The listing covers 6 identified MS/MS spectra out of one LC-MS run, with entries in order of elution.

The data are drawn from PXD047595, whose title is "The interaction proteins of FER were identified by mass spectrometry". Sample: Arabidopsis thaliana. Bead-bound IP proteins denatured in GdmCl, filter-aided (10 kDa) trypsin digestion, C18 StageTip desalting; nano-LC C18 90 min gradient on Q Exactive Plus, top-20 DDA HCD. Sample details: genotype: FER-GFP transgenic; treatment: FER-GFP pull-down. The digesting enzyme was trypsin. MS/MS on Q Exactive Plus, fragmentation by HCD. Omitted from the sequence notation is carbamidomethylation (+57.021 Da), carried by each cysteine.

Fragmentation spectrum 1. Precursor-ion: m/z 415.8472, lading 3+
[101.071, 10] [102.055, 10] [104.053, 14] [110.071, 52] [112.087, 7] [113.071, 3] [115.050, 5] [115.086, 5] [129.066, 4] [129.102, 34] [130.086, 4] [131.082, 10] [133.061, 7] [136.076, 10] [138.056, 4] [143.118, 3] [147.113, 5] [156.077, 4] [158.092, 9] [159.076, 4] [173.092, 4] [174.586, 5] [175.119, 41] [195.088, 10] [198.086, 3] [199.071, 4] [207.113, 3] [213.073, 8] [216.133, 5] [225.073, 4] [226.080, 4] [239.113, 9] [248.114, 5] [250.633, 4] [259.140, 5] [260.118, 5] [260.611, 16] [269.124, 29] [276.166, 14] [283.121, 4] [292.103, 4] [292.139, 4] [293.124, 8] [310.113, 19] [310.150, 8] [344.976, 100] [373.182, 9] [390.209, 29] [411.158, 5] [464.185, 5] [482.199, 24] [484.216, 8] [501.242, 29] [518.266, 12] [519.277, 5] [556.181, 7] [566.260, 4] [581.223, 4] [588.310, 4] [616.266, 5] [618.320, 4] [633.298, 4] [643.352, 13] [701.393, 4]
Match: ATHGDMDQNTR, secure
Mods: none
Mass error: -0.5 ppm
Intensity explained: 44%
Bond coverage: 8 of 10
Precursor neutral mass: 1244.520 Da
Order taken from the database: A1-T2, G4-D5
Ion assignments:
- 175.119: y1
- 276.166: y2
- 390.209: y3
- 518.266: y4
- 633.298: y5
- 173.092: b2
- 310.150: b3
- 482.199: b5
- 158.092: y1-NH3
- 259.140: y2-NH3
- 373.182: y3-NH3
- 501.242: y4-NH3
- 250.633: y4-H2O²⁺
- 616.266: y5-NH3
- 292.139: b3-H2O
- 464.185: b5-H2O
- 310.113: internal HGD
- 101.071: imm. Q
- 104.053: imm. M
- 110.071: imm. H
- 112.087: imm. R-NH3

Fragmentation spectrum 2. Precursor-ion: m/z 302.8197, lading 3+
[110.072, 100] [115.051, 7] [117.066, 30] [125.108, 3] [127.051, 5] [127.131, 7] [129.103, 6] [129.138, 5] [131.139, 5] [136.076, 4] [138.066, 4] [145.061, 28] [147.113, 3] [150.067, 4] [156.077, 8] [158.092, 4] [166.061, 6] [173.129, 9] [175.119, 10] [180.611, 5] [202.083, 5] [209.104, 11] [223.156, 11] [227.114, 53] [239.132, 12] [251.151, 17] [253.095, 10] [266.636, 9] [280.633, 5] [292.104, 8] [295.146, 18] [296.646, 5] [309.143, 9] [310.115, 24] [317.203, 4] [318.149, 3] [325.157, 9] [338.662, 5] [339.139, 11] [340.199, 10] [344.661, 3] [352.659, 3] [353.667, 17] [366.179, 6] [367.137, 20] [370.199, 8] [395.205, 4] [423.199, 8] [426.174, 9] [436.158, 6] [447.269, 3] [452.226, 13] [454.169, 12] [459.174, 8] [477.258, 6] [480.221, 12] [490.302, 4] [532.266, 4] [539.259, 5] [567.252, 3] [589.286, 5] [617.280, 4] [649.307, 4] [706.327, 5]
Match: LSGGDHIHA, secure
Mods: none
Mass error: +1.9 ppm
Intensity explained: 48%
Bond coverage: 6 of 8
Protein match: Ribulose bisphosphate carboxylase large chain (rbcL, O03042)
Organism: Arabidopsis thaliana
Precursor neutral mass: 905.437 Da
Order taken from the database: L1-S2, H8-A9
Ion assignments:
- 227.114: y2
- 340.199: y3
- 477.258: y4
- 239.132: y4²⁺
- 296.646: y5²⁺
- 649.307: y6
- 325.157: y6²⁺
- 706.327: y7
- 353.667: y7²⁺
- 567.252: b6
- 209.104: y2-H2O
- 344.661: y7-H2O²⁺
- 173.129: a2
- 539.259: a6
- 202.083: internal SGG
- 310.115: internal GDH
- 366.179: internal DHI
- 367.137: internal GGDH
- 423.199: internal GDHI
- 110.072: imm. H

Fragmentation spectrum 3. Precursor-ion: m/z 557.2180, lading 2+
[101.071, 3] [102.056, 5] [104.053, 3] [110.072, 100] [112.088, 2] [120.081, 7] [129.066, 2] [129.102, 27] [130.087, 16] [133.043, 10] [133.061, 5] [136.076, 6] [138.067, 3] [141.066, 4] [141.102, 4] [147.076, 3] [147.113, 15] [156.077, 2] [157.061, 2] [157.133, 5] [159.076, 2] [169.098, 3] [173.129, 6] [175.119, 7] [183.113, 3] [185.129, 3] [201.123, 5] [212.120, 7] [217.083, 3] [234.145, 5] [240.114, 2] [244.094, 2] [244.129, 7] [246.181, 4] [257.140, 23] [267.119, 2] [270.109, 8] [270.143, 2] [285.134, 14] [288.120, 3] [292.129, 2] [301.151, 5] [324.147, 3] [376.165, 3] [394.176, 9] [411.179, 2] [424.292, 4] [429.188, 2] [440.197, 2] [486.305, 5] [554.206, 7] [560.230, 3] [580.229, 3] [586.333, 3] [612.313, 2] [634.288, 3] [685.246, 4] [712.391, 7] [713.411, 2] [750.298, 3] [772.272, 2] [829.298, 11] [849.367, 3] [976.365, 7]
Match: HFGSMCCSK, secure
Mods: only the fixed ones
Mass error: +1.2 ppm
Intensity explained: 63%
Bond coverage: 8 of 8
Protein match: (thale cress) hypothetical protein (AXX17_At1g03340, A0A178WEF3)
Organism: Arabidopsis thaliana
Precursor neutral mass: 1112.421 Da
Order taken from the database: none
Ion assignments:
- 147.113: y1
- 234.145: y2
- 394.176: y3
- 554.206: y4
- 685.246: y5
- 772.272: y6
- 829.298: y7
- 976.365: y8
- 285.134: b2
- 429.188: b4
- 560.230: b5
- 129.102: y1-H2O
- 130.087: y1-NH3
- 376.165: y3-H2O
- 324.147: b3-H2O
- 411.179: b4-H2O
- 257.140: a2
- 292.129: internal FGS
- 104.053: imm. M
- 110.072: imm. H
- 120.081: imm. F
- 133.043: imm. C(cam)

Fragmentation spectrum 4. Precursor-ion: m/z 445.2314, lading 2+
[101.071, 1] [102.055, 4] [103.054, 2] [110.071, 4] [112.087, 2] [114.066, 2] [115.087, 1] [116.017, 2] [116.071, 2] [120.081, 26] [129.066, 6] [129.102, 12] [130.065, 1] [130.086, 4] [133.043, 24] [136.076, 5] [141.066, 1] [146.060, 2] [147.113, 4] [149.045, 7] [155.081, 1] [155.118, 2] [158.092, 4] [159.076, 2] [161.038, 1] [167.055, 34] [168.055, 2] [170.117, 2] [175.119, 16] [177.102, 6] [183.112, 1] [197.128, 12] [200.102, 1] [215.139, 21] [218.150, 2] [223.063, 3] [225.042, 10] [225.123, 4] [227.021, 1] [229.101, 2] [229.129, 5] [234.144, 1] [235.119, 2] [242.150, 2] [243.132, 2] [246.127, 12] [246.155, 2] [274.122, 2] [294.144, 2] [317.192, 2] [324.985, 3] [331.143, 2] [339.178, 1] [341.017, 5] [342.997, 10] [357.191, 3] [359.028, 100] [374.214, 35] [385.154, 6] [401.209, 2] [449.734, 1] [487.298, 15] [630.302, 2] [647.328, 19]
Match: EICIGAAR, secure
Mods: only the fixed ones
Mass error: -0.6 ppm
Intensity explained: 36%
Bond coverage: 6 of 7
Precursor neutral mass: 888.448 Da
Order taken from the database: E1-I2
Ion assignments:
- 175.119: y1
- 246.155: y2
- 317.192: y3
- 374.214: y4
- 487.298: y5
- 647.328: y6
- 243.132: b2
- 158.092: y1-NH3
- 229.129: y2-NH3
- 357.191: y4-NH3
- 630.302: y6-NH3
- 225.123: b2-H2O
- 385.154: b3-H2O
- 102.055: a1
- 215.139: a2
- 200.102: internal GAA
- 242.150: internal IGA
- 331.143: internal CIG
- 112.087: imm. R-NH3
- 133.043: imm. C(cam)

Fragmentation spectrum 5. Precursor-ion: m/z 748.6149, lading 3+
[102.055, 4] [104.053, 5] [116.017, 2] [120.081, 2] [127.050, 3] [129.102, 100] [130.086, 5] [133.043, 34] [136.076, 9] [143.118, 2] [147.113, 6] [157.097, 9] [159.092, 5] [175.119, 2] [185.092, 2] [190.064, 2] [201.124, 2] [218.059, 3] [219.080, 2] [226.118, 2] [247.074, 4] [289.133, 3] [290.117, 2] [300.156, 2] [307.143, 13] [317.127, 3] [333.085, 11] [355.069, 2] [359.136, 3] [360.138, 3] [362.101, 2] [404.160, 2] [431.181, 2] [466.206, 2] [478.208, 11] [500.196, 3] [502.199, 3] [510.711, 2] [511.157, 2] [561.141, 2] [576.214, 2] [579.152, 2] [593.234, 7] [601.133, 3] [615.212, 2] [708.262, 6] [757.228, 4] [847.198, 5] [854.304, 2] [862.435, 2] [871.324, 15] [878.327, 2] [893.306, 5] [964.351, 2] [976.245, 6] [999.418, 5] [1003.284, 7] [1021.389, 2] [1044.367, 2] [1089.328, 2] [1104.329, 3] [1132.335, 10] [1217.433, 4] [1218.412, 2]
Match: GVCGDMDMDEIKYDDGNCK + a sodium ion in place of a proton (+21.982 Da) (site open), probable
Precursor neutral mass: 2242.823 Da
Ion assignments:
- 147.113: y1
- 307.143: y2
- 478.208: y4
- 593.234: y5
- 708.262: y6
- 871.324: y7
- 999.418: y8
- 878.327: y14²⁺
- 964.351: y16²⁺
- 1044.367: y17²⁺
- 157.097: b2
- 317.127: b3
- 1003.284: b9
- 1132.335: b10
- 130.086: y1-NH3
- 290.117: y2-NH3
- 404.160: y3-NH3
- 576.214: y5-NH3
- 854.304: y7-NH3
- 129.102: a2
- 289.133: a3
- 190.064: internal CG-CO
- 218.059: internal CG
- 219.080: internal DM-CO
- 247.074: internal DM
- 333.085: internal CGD
- 362.101: internal DMD
- 102.055: imm. E
- 104.053: imm. M
- 133.043: imm. C(cam)
- 136.076: imm. Y

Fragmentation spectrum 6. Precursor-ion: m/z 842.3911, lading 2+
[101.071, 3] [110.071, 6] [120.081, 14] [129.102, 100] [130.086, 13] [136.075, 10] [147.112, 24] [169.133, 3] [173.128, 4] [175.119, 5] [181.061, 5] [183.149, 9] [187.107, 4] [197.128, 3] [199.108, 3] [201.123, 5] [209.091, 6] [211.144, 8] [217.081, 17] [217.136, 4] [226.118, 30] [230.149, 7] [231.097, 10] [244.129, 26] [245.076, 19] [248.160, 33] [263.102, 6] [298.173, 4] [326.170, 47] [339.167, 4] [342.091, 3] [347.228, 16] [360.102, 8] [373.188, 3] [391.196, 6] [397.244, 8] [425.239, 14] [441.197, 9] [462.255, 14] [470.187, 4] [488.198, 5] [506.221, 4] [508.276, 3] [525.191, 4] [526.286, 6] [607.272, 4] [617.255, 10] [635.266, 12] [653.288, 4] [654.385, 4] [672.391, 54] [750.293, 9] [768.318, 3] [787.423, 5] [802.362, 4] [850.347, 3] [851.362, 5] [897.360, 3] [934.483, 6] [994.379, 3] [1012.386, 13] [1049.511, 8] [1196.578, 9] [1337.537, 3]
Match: DEDKFDFDPLDVTK, secure
Mods: none
Mass error: +0.1 ppm
Intensity explained: 80%
Bond coverage: 11 of 13
Precursor neutral mass: 1682.768 Da
Order taken from the database: D1-E2, P9-L10
Ion assignments:
- 147.112: y1
- 248.160: y2
- 347.228: y3
- 462.255: y4
- 672.391: y6
- 787.423: y7
- 934.483: y8
- 1049.511: y9
- 1196.578: y10
- 245.076: b2
- 360.102: b3
- 488.198: b4
- 635.266: b5
- 750.293: b6
- 897.360: b7
- 1012.386: b8
- 1337.537: b11
- 129.102: y1-H2O
- 130.086: y1-NH3
- 230.149: y2-H2O
- 654.385: y6-H2O
- 342.091: b3-H2O
- 470.187: b4-H2O
- 617.255: b5-H2O
- 994.379: b8-H2O
- 217.081: a2
- 607.272: a5
- 173.128: internal VT-CO
- 183.149: internal PL-CO
- 201.123: internal VT
- 211.144: internal PL
- 244.129: internal DK
- 263.102: internal FD
- 326.170: internal DPL
- 391.196: internal DKF
- 425.239: internal PLDV
- 441.197: internal DPLD
- 506.221: internal DKFD
- 526.286: internal PLDVT
- 120.081: imm. F